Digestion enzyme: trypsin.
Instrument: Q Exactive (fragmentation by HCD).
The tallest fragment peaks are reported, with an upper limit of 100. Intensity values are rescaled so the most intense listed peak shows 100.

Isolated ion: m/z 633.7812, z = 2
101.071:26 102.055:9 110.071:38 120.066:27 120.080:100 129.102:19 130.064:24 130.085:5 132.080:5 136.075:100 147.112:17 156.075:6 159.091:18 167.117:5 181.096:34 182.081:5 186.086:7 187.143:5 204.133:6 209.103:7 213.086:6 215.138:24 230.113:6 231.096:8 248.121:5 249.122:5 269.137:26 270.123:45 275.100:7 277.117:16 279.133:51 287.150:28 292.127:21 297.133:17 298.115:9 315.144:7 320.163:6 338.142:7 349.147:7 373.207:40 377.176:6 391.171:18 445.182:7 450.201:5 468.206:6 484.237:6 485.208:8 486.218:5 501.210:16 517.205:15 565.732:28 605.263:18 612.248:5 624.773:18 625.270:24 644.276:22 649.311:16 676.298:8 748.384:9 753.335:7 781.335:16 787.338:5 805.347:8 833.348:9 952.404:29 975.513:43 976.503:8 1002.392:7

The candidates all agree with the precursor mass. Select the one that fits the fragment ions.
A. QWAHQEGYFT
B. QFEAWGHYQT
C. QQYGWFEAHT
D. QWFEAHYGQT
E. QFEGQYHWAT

It is D, QWFEAHYGQT.

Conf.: firm, 99%
Fragment matches: 120.066 = y1, 248.121 = y2, 468.206 = y4, 605.263 = y5, 676.298 = y6, 805.347 = y7, 952.404 = y8, 315.144 = b2, 102.055 = y1-18, 230.113 = y2-18, 231.096 = y2-17, 450.201 = y4-18, 787.338 = y7-18, 297.133 = b2-18, 298.115 = b2-17, 445.182 = b3-17, 644.276 = b5-18, 781.335 = b6-18, 391.171 = b6-18(2+), 1002.392 = b8-17, 501.210 = b8-18(2+), 565.732 = b9-17(2+), 101.071 = a1, 287.150 = a2, 624.773 = precursor-18(2+), 625.270 = precursor-17(2+), 186.086 = int. GQ, 209.103 = int. AH, 249.122 = int. FE-28, 277.117 = int. FE, 338.142 = int. EAH, 349.147 = int. YGQ, 485.208 = int. FEAH, 110.071 = immonium H, 120.080 = immonium F, 136.075 = immonium Y, 159.091 = immonium W